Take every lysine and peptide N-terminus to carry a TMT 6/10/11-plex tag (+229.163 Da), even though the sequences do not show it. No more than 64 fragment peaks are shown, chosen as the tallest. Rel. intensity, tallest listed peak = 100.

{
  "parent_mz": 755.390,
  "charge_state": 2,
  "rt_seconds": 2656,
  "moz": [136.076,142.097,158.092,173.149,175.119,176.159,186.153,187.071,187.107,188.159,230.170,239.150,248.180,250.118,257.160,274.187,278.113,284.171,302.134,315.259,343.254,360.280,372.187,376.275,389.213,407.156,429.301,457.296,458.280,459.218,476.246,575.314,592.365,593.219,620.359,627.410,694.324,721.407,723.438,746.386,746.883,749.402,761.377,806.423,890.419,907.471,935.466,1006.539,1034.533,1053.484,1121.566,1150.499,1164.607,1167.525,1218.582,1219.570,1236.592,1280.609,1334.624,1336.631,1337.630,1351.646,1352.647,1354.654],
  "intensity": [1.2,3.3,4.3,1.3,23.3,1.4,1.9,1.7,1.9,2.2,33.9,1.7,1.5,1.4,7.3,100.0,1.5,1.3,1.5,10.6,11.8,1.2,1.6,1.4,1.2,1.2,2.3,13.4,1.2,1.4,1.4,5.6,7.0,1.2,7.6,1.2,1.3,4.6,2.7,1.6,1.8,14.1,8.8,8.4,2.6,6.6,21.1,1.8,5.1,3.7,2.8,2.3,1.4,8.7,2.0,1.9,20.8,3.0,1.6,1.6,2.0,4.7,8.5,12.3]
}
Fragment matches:
175.12 y1
274.19 y2
389.21 y3
476.25 y4
575.31 y5
761.38 y7
890.42 y8
1053.48 y9
1167.53 y10
343.25 b1
457.30 b2
620.36 b3
749.40 b4
806.42 b5
935.47 b6
1034.53 b7
1121.57 b8
1236.59 b9
158.09 y1-NH3
257.16 y2-NH3
372.19 y3-NH3
459.22 y4-NH3
1150.50 y10-NH3
1218.58 b9-H2O
1219.57 b9-NH3
315.26 a1
429.30 a2
592.37 a3
721.41 a4
907.47 a6
1006.54 a7
746.39 precursor-H2O(2+)
746.88 precursor-NH3(2+)
187.07 internal EG
187.11 internal VS
250.12 internal NY-CO
278.11 internal NY
302.13 internal VSD
407.16 internal NYE
136.08 imm(Y)
230.17 tag ion
Proposed peptide: LNYEGEVSDVR - 99%
Chemical formula: C62[13C]4H105N16[15N]O23; Monoisotopic mass: 1508.7674 Da; Share of listed intensity explained: 86%; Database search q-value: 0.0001; Precursor neutral mass: 1508.765 Da; Order taken from the database: none

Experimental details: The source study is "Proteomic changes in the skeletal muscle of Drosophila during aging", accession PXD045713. This sample is of Drosophila melanogaster origin. Recorded for this sample: run type: fraction series; strain: w1118; material: thorax (skeletal muscle), male; mixed conditions: age 1 week and 8 weeks; fraction: 6. The peptides result from digestion with trypsin. Instrument used: Orbitrap Fusion. Fragmentation used: HCD.